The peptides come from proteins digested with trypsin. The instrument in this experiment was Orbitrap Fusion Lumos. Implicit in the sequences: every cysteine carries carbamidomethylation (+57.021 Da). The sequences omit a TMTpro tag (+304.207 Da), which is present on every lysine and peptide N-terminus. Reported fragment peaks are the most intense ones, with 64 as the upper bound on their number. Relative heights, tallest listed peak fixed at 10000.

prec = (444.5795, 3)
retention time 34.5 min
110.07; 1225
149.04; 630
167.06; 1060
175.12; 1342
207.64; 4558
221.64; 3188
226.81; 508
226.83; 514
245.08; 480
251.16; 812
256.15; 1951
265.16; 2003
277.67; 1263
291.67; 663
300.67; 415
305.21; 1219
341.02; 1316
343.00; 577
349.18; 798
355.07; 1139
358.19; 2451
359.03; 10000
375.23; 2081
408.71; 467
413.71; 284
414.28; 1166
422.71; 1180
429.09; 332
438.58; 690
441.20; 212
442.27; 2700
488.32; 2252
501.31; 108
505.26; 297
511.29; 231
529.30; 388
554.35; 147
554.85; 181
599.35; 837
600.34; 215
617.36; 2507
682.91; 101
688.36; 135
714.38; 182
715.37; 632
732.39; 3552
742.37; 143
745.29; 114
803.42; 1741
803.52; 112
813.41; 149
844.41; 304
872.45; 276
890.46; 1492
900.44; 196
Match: HSADEITVR (99%)
PTMs: only the fixed ones
Fragment assignments:
- 175.12: y1 +R
- 375.23: y3 +TV
- 488.32: y4 +I
- 617.36: y5 +E
- 732.39: y6 +D
- 803.42: y7 +A
- 890.46: y8 +S
- 442.27: b1 +H
- 221.64: b1^2
- 529.30: b2 +S
- 265.16: b2^2
- 600.34: b3 +A
- 300.67: b3^2
- 715.37: b4 +D
- 358.19: b4^2
- 844.41: b5 +E
- 422.71: b5^2
- 599.35: y5-H2O
- 714.38: y6-H2O
- 872.45: y8-H2O
- 511.29: b2-H2O
- 256.15: b2-H2O^2
- 291.67: b3-H2O^2
- 349.18: b4-H2O^2
- 413.71: b5-H2O^2
- 414.28: a1
- 501.31: a2
- 438.58: precursor-H2O^3
- 245.08: int DE
- 110.07: H immonium
- 305.21: tag ion